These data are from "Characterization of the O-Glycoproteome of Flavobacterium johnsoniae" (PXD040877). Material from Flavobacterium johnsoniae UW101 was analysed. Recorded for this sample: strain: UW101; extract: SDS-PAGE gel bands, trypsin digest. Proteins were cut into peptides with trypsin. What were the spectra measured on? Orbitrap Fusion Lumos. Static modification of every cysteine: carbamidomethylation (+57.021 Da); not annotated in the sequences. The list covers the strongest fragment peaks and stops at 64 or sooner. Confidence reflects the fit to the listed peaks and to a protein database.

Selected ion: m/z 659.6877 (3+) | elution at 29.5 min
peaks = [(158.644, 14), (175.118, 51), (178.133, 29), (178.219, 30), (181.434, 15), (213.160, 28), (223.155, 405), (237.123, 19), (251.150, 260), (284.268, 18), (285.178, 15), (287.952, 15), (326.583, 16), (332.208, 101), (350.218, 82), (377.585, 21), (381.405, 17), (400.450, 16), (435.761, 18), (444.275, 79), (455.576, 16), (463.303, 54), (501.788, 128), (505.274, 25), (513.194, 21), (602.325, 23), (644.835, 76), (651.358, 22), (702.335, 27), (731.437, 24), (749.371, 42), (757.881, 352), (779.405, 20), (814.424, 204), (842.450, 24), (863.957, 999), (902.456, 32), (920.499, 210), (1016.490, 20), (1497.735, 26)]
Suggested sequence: HIVLPEGNDDRIITAASR
Confidence: 99%
Mods: none | Formula: C84H141N27O28 | Precursor error: -1.3 ppm | Bonds covered: 10 of 17 | Source protein: Phosphate acetyltransferase (Fjoh_3529, A5FE25) | Measured neutral mass: 1976.041 Da | Stretches of unproven order: P5-E6, G7-D9, T14-S17
Matched peaks:
175.118: y1+
213.160: internal IV
223.155: a2+
251.150: b2+
332.208: b3-H2O+
350.218: b3+
435.761: y8-NH3++
444.275: y8++
463.303: b4+
501.788: y9++
505.274: y5+
513.194: internal PEGND
644.835: y12++
731.437: y7+
749.371: y14-NH3++
757.881: y14++
814.424: y15++
842.450: b8-H2O+
863.957: y16++
920.499: y17++
1497.735: y14-NH3+